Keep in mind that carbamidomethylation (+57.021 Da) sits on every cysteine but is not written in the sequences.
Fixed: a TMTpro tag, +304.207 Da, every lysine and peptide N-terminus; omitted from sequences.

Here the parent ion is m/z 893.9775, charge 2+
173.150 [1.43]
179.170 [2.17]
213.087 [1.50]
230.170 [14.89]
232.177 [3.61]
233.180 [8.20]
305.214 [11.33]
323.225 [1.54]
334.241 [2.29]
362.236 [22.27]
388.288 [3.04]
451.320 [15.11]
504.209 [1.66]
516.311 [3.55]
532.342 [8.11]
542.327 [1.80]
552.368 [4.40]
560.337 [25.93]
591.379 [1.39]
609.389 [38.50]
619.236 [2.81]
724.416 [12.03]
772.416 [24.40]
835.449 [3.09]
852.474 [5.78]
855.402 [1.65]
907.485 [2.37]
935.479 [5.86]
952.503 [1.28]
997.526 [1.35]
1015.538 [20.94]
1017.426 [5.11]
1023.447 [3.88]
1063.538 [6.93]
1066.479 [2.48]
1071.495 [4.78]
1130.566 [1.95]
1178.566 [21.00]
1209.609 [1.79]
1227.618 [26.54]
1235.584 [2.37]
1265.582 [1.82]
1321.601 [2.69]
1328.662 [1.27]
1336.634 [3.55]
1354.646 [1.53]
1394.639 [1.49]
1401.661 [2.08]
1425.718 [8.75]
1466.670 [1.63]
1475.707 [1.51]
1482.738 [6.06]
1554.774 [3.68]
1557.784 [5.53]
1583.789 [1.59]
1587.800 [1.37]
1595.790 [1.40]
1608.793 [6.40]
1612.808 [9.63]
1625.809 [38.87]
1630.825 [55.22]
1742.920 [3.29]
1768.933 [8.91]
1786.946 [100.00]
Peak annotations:
| m/z | ion |
|---|---|
| 1786.946 | p |
| 609.389 | y3 |
| 1227.618 | y8 |
| 560.337 | b3 |
| 772.416 | b5 |
| 362.236 | b1 |
| 1178.566 | b8 |
| 1015.538 | y6 |
| 451.320 | y1 |
| 724.416 | y4 |
| 305.214 | tag ion |
| 1425.718 | y10 |
| 532.342 | a3 |
| 1063.538 | b7 |
| 935.479 | b6 |
| 852.474 | y5 |
| 552.368 | y2 |
| 1336.634 | b10 |
| 835.449 | y5-NH3 |
| 619.236 | internal-PDYQD |
| 907.485 | a6 |
| 1235.584 | b9 |
| 334.241 | a1 |
| 1130.566 | y7 |
| 542.327 | b3-H2O |
| 1209.609 | y8-H2O |
| 504.209 | internal-PDYQ |
| 213.087 | internal-PD |
| 591.379 | y3-H2O |
| 997.526 | y6-H2O |
| 1328.662 | y9 |
Best hit: GPTPDYQDGTK
Match confidence: confident
Alternative assignments: none in contention
Molecular formula: C66[13C]14H125N15[15N]4O26
Monoisotopic mass: 1785.9394 Da
Explained intensity: 65%
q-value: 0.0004
Source protein: peptidylprolyl isomerase (AIP, A0A9F2R5C3)
Taxon: Python bivittatus
Measured neutral mass: 1785.940 Da
Residues the ladder does not order: none

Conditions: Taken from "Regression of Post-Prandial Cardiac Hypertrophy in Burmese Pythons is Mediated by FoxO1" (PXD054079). The sample is from Python bivittatus. Sample details: material: heart ventricle tissue; mixed: pooled feeding timepoints (TMT multiplex). Digested with trypsin. The mass spectrometer used for acquisition was Q Exactive HF-X. Multiply charged fragments may be listed at their singly charged m/z, since the data were charge-deconvoluted.